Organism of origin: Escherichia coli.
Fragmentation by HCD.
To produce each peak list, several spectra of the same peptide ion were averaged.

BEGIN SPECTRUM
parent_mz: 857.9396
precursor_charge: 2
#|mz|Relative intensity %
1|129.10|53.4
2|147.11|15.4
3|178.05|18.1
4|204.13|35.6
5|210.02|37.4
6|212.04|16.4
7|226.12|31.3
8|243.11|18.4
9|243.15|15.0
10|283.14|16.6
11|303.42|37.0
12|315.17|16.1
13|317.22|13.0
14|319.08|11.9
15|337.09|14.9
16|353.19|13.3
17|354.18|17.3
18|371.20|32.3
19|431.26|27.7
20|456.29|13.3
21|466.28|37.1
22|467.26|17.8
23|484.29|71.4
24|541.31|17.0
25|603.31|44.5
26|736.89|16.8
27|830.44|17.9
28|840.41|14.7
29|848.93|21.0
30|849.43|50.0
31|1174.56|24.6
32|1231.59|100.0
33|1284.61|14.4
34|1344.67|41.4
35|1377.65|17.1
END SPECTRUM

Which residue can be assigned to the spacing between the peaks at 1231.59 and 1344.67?
Taking the difference yields 113.08, in agreement with leucine or isoleucine (L/I), residue mass 113.08.

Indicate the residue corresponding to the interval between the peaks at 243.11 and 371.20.
The gap comes to 128.09. The residue that fits is lysine (K), residue mass 128.09.

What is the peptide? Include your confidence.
{"AGNKLGGSAENIGDNLGK": 0.99}

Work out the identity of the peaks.
1231.59 is y_13; 484.29 is b_5; 129.10 is y_1-H2O; 849.43 is p-NH3^2; 603.31 is y_6; 1344.67 is y_14; 466.28 is b_5-H2O; 204.13 is y_2; 371.20 is b_4; 431.26 is y_4; 1174.56 is y_12; 848.93 is p-H2O^2; 243.11 is b_3; 830.44 is y_8; 467.26 is b_5-NH3; 354.18 is b_4-NH3; 541.31 is b_6; 736.89 is y_15^2; 315.17 is int LGGS; 147.11 is y_1; 243.15 is int NK; 1284.61 is b_14; 353.19 is b_4-H2O; 456.29 is a_5; 317.22 is y_3

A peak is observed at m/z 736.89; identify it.
mz=736.89; ion=y_15^2; description=the last 15 residues (KLGGSAENIGDNLGK), charge 2+